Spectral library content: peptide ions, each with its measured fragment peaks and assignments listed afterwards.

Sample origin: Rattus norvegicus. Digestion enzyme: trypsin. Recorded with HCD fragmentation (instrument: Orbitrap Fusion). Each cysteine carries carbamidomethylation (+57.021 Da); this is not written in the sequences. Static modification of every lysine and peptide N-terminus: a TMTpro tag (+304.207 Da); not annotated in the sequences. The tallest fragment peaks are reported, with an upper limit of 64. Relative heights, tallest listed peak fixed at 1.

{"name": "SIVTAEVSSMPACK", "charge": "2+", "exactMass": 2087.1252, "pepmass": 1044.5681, "mz_values": [173.497,173.501,175.119,230.170,232.177,233.180,302.135,305.214,323.226,329.127,364.252,373.210,379.740,388.287,392.246,420.241,422.746,451.320,453.265,477.335,487.320,502.802,505.330,548.373,550.277,576.403,591.342,604.398,611.350,618.304,619.301,661.419,682.387,687.435,705.446,745.416,758.474,776.483,778.437,779.440,862.495,877.531,905.526,910.481,997.513,1004.594,1035.562,1073.614,1077.586,1084.545,1091.626,1142.635,1160.648,1178.659,1183.611,1291.688,1309.700,1312.654,1383.688,1484.739,1583.799,1928.000,1931.012,1933.017], "intensity_values": [0.03,0.16,0.03,0.19,0.03,0.08,0.03,0.18,0.03,0.02,0.04,0.03,0.03,0.04,0.40,0.03,0.03,0.31,0.02,0.13,0.07,0.02,0.41,0.03,0.04,0.09,0.04,0.48,0.30,0.03,0.03,0.04,0.05,0.07,0.22,0.03,0.05,0.18,0.03,1.00,0.02,0.06,0.40,0.14,0.13,0.23,0.04,0.02,0.02,0.20,0.11,0.04,0.16,0.09,0.07,0.10,0.04,0.05,0.04,0.04,0.03,0.04,0.03,0.05], "ion": ["","","","","","","internal-TAE","whole tag","","internal-PAC","a1","","","","b1","","","y1","","a2","b2-18","","b2","","","a3","","b3","y2","","","","y3","b4-18","b4","","b5-18","b5","","y4","","a6","b6","y5","y6","b7","prec-18^2+","b8-18","","y7","b8","","b9-18","b9","y8","b10-18","b10","y9","y10","y11","y12","","",""]}
Conf.: 0.99

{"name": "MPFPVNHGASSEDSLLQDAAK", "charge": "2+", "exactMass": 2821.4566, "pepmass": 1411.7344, "mz_values": [169.133,173.501,217.134,230.170,230.768,232.177,233.180,245.128,248.194,276.713,294.345,305.214,311.171,329.750,408.260,420.235,436.254,441.247,448.231,451.319,521.288,522.356,532.338,533.306,540.969,543.277,555.293,559.129,593.393,628.328,652.380,680.375,692.350,708.420,749.373,836.477,837.395,848.500,876.496,937.954,949.563,953.621,962.543,990.538,994.421,1062.641,1063.535,1072.049,1084.617,1127.596,1149.676,1184.620,1185.603,1194.112,1255.659,1264.709,1307.620,1539.074,1577.775,1694.981,1695.872,1771.423,1774.153,1976.792], "intensity_values": [0.04,0.27,0.04,0.14,0.03,0.04,0.09,0.06,0.04,0.03,0.03,0.28,0.09,0.03,0.34,0.04,1.00,0.04,0.04,0.48,0.04,0.21,0.03,0.08,0.03,0.03,0.04,0.03,0.41,0.03,0.21,0.51,0.06,0.18,0.05,0.09,0.03,0.03,0.11,0.03,0.11,0.03,0.03,0.13,0.05,0.04,0.06,0.05,0.03,0.08,0.13,0.05,0.04,0.06,0.04,0.05,0.04,0.03,0.03,0.04,0.03,0.03,0.03,0.03], "ion": ["","","internal-PF-28","","","","","internal-PF","","","","whole tag","internal-PVN","","a1","","b1","internal-PFPV","internal-PVNH","y1","","y2","","b2","","","internal-PFPVN","","y3","","a3","b3","internal-PFPVNH","y4","","y5","b13^2+","a5","b5","","y6","","a6","b6","","y7","y18-17^2+","y18^2+","","b7","y8","b8","y20-17^2+","y20^2+","b9","y9","","","","","y14","","",""]}
Conf.: 0.99

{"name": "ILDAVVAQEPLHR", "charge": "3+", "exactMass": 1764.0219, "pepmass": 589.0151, "mz_values": [120.081,143.118,155.093,156.077,158.092,171.113,175.119,183.076,200.103,212.103,229.118,230.170,241.082,251.150,252.145,258.108,261.661,278.125,295.151,305.214,312.178,329.145,348.203,359.226,365.229,376.251,381.206,381.698,390.303,408.761,418.298,425.262,431.240,434.256,451.319,459.246,462.282,489.335,505.288,522.314,531.383,546.357,633.347,645.406,646.409,651.357,660.400,681.366,689.452,716.444,717.446,722.232,761.405,762.386,774.485,779.415,788.520,815.513,816.472,816.515,833.426,850.452,915.580,949.521], "intensity_values": [0.04,0.05,0.03,0.04,0.03,0.04,0.35,0.05,0.07,0.03,0.04,0.03,0.02,0.03,0.10,0.02,0.03,0.03,0.07,0.08,0.10,0.04,0.03,0.05,0.03,0.06,0.03,0.04,0.11,0.03,0.36,0.05,0.02,0.05,0.03,0.03,0.03,0.04,0.08,0.69,0.15,0.02,0.04,0.05,0.86,0.13,0.11,0.02,0.08,0.05,1.00,0.03,0.03,0.06,0.02,0.16,0.07,0.03,0.02,0.45,0.03,0.32,0.03,0.18], "ion": ["","internal-AV-28","","","y1-17","internal-AV","y1","","internal-AQ","","internal-LD","","","internal-LH","","internal-QE","y4^2+","","y2-17","whole tag","y2","internal-AQE","internal-PLH","","","","y6-18^2+","y6-17^2+","a1","","b1","y3","","","","","","","y4-17","y4","b2","","y5-18","","b3","y5","","","a4","","b4","","y6-18","y6-17","","y6","a5","","","b5","y7-17","y7","b6","y8"]}
Conf.: 0.99

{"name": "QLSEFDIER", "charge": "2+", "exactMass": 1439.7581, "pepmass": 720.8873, "mz_values": [120.081,136.076,156.077,158.092,175.119,189.106,201.123,217.101,229.167,230.170,232.177,233.180,243.134,246.156,247.190,248.194,250.200,269.124,287.135,288.203,304.161,305.214,320.180,322.241,323.225,376.288,382.207,388.288,390.303,393.707,404.282,405.277,417.245,418.298,420.241,424.288,433.273,436.251,451.320,452.283,518.307,519.309,532.273,546.356,549.336,550.388,592.260,592.378,604.345,620.373,633.388,679.341,762.430,895.414,1008.498,1024.526,1263.599,1267.621,1279.631,1280.630,1283.629,1284.638,1285.643,1286.646], "intensity_values": [0.22,0.09,0.08,0.14,1.00,0.05,0.09,0.06,0.06,0.25,0.07,0.13,0.05,0.06,0.06,0.26,0.14,0.08,0.07,0.12,0.06,0.34,0.09,0.06,0.24,0.08,0.05,0.05,0.06,0.14,0.06,0.10,0.91,0.18,0.06,0.21,0.39,0.06,0.27,0.58,0.07,0.12,0.08,0.17,0.05,0.08,0.07,0.11,0.12,0.19,0.07,0.17,0.12,0.06,0.08,0.23,0.14,0.09,0.15,0.28,0.06,0.17,0.24,0.26], "ion": ["imm(F)","","","y1-17","y1","","","","","","","","","","","","","","y2-17","","y2","whole tag","","","","","","","","","","a1","y3","","","","b1","","","","","","y4","b2","","","","","","","b3","y5","b4","y7","y8","b6","","","","","","","",""]}
Conf.: 0.99